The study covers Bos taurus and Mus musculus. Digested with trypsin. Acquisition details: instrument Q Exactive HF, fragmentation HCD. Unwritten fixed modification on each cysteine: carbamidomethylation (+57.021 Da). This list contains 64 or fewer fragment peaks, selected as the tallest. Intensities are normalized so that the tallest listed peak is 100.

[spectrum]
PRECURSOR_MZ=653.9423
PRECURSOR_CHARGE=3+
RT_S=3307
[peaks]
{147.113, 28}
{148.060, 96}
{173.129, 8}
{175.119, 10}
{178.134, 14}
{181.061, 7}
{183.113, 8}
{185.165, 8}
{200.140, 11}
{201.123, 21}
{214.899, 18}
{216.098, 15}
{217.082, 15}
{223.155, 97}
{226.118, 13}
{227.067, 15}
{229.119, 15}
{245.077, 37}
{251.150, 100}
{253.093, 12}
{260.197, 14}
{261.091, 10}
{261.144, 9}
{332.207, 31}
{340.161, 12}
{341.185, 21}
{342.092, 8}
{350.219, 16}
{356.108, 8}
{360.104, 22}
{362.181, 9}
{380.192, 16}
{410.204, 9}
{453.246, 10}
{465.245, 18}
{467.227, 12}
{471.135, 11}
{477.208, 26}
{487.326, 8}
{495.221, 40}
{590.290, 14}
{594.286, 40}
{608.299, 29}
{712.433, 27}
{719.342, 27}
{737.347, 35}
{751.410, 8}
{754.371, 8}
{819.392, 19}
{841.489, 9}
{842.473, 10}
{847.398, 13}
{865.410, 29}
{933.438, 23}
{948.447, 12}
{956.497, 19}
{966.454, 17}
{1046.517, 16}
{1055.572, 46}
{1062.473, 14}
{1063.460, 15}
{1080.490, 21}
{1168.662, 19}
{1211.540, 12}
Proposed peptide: EIHDLEQTNMEDEDIE
Certainty: 99%
Calculated mass: 1958.8051 Da
Cleavages seen: 10 of 15
Precursor neutral mass: 1958.805 Da
Order not fixed by the main ion series: E1-H3, E11-D14
Assignments: 148.060 is y1, 261.144 is y2, 342.092 is internal DED-H2O, 360.104 is internal DED, 362.181 is b3-H2O, 380.192 is b3, 467.227 is a4, 477.208 is b4-H2O, 495.221 is b4, 590.290 is b5-H2O, 608.299 is b5, 719.342 is b6-H2O, 737.347 is b6, 847.398 is b7-H2O, 865.410 is b7, 948.447 is b8-H2O, 966.454 is b8, 1062.473 is b9-H2O, 1063.460 is b9-NH3, 1080.490 is b9, 1211.540 is b10
Likely interfering peptide: HLVDEPQNLIK/2 at m/z 653.36, with 147.113 is y1, 251.150 is b2, 260.197 is y2, 350.219 is b3, 465.245 is b4, 487.326 is y4, 594.286 is b5, 712.433 is y6, 933.438 is b8, 1055.572 is y9, 1168.662 is y10